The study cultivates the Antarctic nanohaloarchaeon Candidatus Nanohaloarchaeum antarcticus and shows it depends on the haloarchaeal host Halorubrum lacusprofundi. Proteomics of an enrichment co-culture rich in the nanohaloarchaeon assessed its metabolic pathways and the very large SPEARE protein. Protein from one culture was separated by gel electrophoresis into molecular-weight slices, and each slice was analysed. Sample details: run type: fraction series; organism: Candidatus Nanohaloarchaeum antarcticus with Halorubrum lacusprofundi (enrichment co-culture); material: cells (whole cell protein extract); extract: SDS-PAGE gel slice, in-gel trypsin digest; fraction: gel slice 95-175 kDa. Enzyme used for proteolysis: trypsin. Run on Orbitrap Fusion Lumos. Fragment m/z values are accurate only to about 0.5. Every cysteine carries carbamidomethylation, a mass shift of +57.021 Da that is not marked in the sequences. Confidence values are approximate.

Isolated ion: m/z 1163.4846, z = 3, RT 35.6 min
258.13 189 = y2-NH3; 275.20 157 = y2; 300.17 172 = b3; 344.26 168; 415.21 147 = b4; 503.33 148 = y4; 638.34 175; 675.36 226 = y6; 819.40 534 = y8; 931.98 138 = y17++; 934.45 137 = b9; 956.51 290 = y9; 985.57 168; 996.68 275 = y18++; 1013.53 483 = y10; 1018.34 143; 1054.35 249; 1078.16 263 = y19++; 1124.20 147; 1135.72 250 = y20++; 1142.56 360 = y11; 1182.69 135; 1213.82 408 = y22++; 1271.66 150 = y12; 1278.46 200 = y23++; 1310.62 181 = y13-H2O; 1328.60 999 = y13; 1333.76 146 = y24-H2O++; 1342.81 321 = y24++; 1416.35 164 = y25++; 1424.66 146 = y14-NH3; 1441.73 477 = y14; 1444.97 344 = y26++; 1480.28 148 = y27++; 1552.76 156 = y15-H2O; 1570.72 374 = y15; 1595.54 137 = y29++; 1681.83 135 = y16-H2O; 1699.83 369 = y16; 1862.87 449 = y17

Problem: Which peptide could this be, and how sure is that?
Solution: DALDDAGFEEGVDYEYEELGEEGHGSGDIDQK [99%]

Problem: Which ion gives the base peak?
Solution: You are looking at y13 at m/z 1328.60, which corresponds to the last 13 residues (GEEGHGSGDIDQK), charge 1+.